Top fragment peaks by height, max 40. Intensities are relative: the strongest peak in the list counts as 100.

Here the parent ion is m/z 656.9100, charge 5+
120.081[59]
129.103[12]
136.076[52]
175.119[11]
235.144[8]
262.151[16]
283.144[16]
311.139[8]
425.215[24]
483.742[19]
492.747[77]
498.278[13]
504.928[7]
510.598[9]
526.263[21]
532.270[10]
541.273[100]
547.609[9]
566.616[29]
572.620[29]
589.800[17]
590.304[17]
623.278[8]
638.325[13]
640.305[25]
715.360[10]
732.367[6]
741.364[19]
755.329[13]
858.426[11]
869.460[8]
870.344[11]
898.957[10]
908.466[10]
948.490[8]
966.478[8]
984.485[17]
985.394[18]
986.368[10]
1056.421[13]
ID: GRGGAVGGEKDPPPPGTQGVVYFADDDNTYSR via the M+1 peak
Posterior probability: 75%
Competing matches: GRGGAVGGEKDPPPPGTQ[Deamidated]GVVYFADDDNTYSR - 15%
The extra dalton could be deamidation or an isotope peak.
From protein: Galactosylgalactosylxylosylprotein 3-beta-glucuronosyltransferase 3 (B3GAT3, O94766)
Location: 170-201
Assignments (first sequence):
120.081[59] [Imm-F]
129.103[12] [?]
136.076[52] [Imm-Y]
175.119[11] [y1+]
235.144[8] [?]
262.151[16] [y2+]
283.144[16] [internal-YF-CO]
311.139[8] [internal-YF]
425.215[24] [y3+]
483.742[19] [b11-H2O++]
492.747[77] [b11++]
498.278[13] [b6+]
504.928[7] [?]
510.598[9] [?]
526.263[21] [y4+]
532.270[10] [b12-H2O++]
541.273[100] [b12++]
547.609[9] [?]
566.616[29] [?]
572.620[29] [b19+++]
589.800[17] [b13++]
590.304[17] [b13++ M+1]
623.278[8] [y5-NH3+]
638.325[13] [b14++]
640.305[25] [y5+]
715.360[10] [b16++]
732.367[6] [?]
741.364[19] [b9+]
755.329[13] [y6+]
858.426[11] [b19++]
869.460[8] [b10+]
870.344[11] [?]
898.957[10] [b20-H2O++]
908.466[10] [?]
948.490[8] [b21-H2O++]
966.478[8] [b11-H2O+]
984.485[17] [b11+]
985.394[18] [y8+]
986.368[10] [?]
1056.421[13] [y9+]

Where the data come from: organism=Homo sapiens. Enzymatic digestion was performed using trypsin. Fragmentation by HCD.